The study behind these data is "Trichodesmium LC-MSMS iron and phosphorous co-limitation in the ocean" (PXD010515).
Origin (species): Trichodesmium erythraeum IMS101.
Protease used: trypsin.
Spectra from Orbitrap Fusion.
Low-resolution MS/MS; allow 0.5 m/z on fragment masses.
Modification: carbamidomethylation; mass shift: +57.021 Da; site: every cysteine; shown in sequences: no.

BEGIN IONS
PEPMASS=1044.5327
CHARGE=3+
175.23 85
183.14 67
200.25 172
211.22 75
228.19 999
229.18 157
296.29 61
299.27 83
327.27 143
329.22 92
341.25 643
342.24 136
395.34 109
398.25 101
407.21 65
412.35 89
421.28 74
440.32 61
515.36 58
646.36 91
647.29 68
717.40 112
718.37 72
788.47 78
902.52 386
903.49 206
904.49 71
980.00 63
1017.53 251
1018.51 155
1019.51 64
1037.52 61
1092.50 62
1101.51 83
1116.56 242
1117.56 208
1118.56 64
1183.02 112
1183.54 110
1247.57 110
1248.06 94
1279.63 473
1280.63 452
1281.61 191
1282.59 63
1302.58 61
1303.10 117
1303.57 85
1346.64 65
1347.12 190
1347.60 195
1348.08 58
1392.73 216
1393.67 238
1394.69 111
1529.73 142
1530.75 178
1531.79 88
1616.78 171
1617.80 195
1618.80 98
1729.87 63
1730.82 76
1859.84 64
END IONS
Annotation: 175.23 y1, 515.36 y4, 646.36 y5, 717.40 y6, 788.47 y7, 902.52 y8, 1017.53 y9, 1116.56 y10, 1279.63 y11, 1392.73 y12, 1529.73 y13, 1616.78 y14, 1729.87 y15, 980.00 y17 2+, 1037.52 y18 2+, 1101.51 y19 2+, 1183.02 y20 2+, 1247.57 y21 2+, 1347.12 y23 2+, 228.19 b2, 341.25 b3, 440.32 b4, 211.22 b2-NH3, 412.35 a4, 903.49 y8 13C, 1018.51 y9 13C, 1117.56 y10 13C, 1280.63 y11 13C, 1617.80 y14 13C, 1730.82 y15 13C
Candidate: INLVAQEYQDVELSHLYVDNAAMQLVR (prob. 99%)
Modifications: none | Matched intensity: 64% | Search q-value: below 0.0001 | Protein: 3-isopropylmalate dehydrogenase (leuB, Q10WI3) | Measured neutral mass: 3130.576 Da | Order not fixed by the main ion series: I1-N2, A5-Q6, V11-E12, Q24-V26